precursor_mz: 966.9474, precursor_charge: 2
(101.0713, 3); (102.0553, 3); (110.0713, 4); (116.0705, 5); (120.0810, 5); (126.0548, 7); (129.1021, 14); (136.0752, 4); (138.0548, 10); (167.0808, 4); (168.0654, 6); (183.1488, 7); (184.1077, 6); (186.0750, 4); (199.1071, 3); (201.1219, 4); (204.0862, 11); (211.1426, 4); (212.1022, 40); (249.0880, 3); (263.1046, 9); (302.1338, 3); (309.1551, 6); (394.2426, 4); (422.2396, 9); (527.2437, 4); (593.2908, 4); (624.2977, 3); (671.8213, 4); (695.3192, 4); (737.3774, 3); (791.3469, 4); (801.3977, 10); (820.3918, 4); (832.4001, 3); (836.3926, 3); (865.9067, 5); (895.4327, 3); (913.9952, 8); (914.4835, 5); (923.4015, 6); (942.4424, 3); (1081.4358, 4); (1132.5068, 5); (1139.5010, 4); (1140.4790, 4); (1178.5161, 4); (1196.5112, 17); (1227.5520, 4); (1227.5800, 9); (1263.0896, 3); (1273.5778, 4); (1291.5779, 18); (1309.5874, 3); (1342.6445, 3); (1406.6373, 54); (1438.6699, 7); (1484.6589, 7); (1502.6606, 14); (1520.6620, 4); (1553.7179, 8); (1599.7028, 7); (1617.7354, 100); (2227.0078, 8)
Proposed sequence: SDIPNPIGSENSEKTTM[+15.9949]P [high]
Mods: oxidation on M17 | Error: +1.0 ppm | Bonds covered: 11 of 17 | From protein: Alpha-S1-casein (CSN1S1, P02662) | Neutral mass: 1931.880 Da | Stretches of unproven order: S1-D2, S9-E10, N11-E13, K14-T16
Fragment assignments: 1617.7354 is y15, 1406.6373 is y13, 212.1022 is int PN, 1291.5779 is y12-H2O, 1196.5112 is y11, 1502.6606 is y14-H2O, 263.1046 is y2, 422.2396 is int IPNP, 183.1488 is int IP-CO, 1599.7028 is y15-H2O, 184.1077 is int PN-CO, 309.1551 is int PNP, 923.4015 is y8, 865.9067 is y16++, 116.0705 is y1, 1132.5068 is y11-CH4SO, 593.2908 is y5, 211.1426 is int IP, 1178.5161 is y11-H2O, 1520.6620 is y14, 791.3469 is y7-H2O, 695.3192 is y13-NH3++, 1139.5010 is y10, 527.2437 is b5, 102.0553 is imm. E, 737.3774 is b7, 249.0880 is int TM[+15.9949], 1309.5874 is y12, 1342.6445 is y13-CH4SO, 624.2977 is b6, 199.1071 is y2-CH4SO

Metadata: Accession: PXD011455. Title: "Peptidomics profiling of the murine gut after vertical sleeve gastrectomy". Species sampled: Mus musculus. Sample conditions: extract: 80% acetonitrile supernatant, HLB solid phase extraction, reduced and alkylated peptides. No protease step here; the peptides were measured undigested. Instrument | Q Exactive.